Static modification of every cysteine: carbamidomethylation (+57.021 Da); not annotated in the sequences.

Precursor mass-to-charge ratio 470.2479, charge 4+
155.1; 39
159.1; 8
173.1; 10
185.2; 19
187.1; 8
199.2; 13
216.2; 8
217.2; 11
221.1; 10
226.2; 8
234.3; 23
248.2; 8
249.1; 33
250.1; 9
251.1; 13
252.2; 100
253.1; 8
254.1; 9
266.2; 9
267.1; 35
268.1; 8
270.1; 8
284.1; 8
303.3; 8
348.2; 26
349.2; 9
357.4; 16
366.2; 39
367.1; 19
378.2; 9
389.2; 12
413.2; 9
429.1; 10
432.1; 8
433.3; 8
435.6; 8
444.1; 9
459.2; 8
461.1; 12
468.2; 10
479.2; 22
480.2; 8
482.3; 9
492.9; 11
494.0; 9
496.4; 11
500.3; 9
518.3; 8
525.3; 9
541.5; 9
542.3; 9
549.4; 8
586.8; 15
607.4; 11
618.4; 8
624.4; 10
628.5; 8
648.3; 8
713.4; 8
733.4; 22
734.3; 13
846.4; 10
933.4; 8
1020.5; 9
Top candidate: EHVLQSSLSQEHK(+8.01)DPK(+8.01), probability 0.99
Modifications: a heavy SILAC label on K13 and a heavy SILAC label on K16
Molecular formula: C67[13C]12H128N20[15N]4O28
Theoretical neutral mass: 1876.9614 Da
Error: +0.6 ppm
Organism: Homo sapiens
Neutral mass: 1876.962 Da
Annotation:
155.1 → y1
249.1 → b2-H2O
252.2 → y2
267.1 → b2
348.2 → b3-H2O or b6(2+)
366.2 → b3
479.2 → b4
480.2 → b4 isotope
482.3 → b9-H2O(2+)
492.9 → y8(2+)
549.4 → y9(2+)
607.4 → b5

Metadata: The sample was prepared from Homo sapiens. Acquisition was done on Orbitrap Fusion. Expect fragment mass errors of up to 0.5 m/z.